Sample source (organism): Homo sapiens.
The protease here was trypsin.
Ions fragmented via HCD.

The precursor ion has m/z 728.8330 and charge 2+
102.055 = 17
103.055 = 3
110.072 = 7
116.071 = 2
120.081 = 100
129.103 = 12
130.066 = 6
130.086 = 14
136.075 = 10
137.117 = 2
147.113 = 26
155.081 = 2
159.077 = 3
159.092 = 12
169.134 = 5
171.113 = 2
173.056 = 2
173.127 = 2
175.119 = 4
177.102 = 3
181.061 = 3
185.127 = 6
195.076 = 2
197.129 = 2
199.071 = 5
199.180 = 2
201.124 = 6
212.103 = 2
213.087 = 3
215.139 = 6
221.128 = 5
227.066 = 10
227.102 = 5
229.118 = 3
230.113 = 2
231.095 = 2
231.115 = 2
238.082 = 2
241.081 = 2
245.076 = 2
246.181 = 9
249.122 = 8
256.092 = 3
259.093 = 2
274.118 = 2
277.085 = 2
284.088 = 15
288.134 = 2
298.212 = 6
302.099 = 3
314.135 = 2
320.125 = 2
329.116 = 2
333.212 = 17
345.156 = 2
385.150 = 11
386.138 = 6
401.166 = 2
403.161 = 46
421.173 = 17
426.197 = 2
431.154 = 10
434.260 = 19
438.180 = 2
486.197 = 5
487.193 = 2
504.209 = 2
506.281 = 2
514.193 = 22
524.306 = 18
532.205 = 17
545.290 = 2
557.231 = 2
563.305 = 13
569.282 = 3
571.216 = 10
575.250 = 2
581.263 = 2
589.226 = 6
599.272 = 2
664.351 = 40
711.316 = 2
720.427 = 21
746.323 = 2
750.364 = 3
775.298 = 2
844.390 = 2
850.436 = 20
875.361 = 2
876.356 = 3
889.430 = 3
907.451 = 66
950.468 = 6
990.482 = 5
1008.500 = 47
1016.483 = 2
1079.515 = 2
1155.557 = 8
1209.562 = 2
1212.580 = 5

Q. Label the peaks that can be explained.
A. 147.113 is y1 +K, 246.181 is y2 +V, 333.212 is y3 +S, 434.260 is y4 +T, 563.305 is y5 +E, 664.351 is y6 +T, 850.436 is y7 +W, 907.451 is y8 +G, 1008.500 is y9 +T, 1155.557 is y10 +F, 1212.580 is y11 +G, 245.076 is b2 +EN[Deamidated], 302.099 is b3 +G, 129.103 is y1-H2O, 130.086 is y1-NH3, 545.290 is y5-H2O, 889.430 is y8-H2O, 990.482 is y9-H2O, 569.282 is y10-H2O(2+), 227.066 is b2-H2O, 284.088 is b3-H2O, 431.154 is b4-H2O, 532.205 is b5-H2O, 589.226 is b6-H2O, 775.298 is b7-H2O, 876.356 is b8-H2O, 102.055 is a1, 159.077 is internal TG, 173.056 is internal N[Deamidated]G, 213.087 is internal TE-H2O, 221.128 is internal FT-CO, 231.095 is internal TE, 249.122 is internal FT, 288.134 is internal WT, 320.125 is internal N[Deamidated]GF, 345.156 is internal TGW, 421.173 is internal N[Deamidated]GFT, 120.081 is F immonium, 159.092 is W immonium

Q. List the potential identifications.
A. EN[Deamidated]GFTGWTETSVK
Posterior probability: 99%
Competing matches: -